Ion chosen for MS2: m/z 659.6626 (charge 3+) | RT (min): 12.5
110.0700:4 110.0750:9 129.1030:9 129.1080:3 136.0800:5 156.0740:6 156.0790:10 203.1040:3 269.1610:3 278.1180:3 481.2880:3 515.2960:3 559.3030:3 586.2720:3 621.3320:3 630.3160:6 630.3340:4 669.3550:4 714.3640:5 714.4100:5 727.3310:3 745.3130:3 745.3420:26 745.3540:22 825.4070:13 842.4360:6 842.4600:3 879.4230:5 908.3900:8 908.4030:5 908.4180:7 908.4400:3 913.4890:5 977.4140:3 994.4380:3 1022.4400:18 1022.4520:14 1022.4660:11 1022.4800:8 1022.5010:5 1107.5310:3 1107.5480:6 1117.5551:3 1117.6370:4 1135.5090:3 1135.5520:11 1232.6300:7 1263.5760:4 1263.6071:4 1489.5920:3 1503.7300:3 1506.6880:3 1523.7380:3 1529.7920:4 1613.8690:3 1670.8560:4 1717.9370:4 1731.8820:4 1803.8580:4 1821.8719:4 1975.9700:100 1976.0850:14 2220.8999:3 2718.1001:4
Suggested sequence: DGRTLSDYNIQKESTLH
Estimated confidence: 0.99
Next best: none close
Mods: none
Elemental formula: C83H133N25O31
Precursor error: +3.1 ppm
Share of listed intensity explained: 30%
Bond coverage: 9 of 16
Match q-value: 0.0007
Neutral mass: 1975.966 Da
Peaks accounted for: y1 = 156.0790; y2 = 269.1610; y5 = 586.2720; y6 = 714.3640; y7 = 842.4360; y10 = 1232.6300; b6 = 630.3160; b7 = 745.3420; b8 = 908.4180; b9 = 1022.4520; b10 = 1135.5520; b11 = 1263.6071; b16 = 1821.8719; y7-NH3 = 825.4070; b7-H2O = 727.3310; b13-NH3 = 1503.7300; b16-H2O = 1803.8580; a10 = 1107.5480; imm. H = 110.0700

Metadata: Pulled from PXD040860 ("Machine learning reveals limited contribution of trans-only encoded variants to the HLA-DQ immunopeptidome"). The sample was sourced from Homo sapiens. Conditions of this sample: run type: fraction series; strain: IHW09084; material: HLA-homozygous B lymphoblastoid cells; medium: RPMI with 15% fetal bovine serum and sodium pyruvate; extract: HLA-DQ-bound peptides (SPVL3 antibody affinity eluate); fraction: RP-HPLC fraction 21. Keep in mind that nobody digested this sample with a protease before measuring it. These spectra were measured on TripleTOF 5600.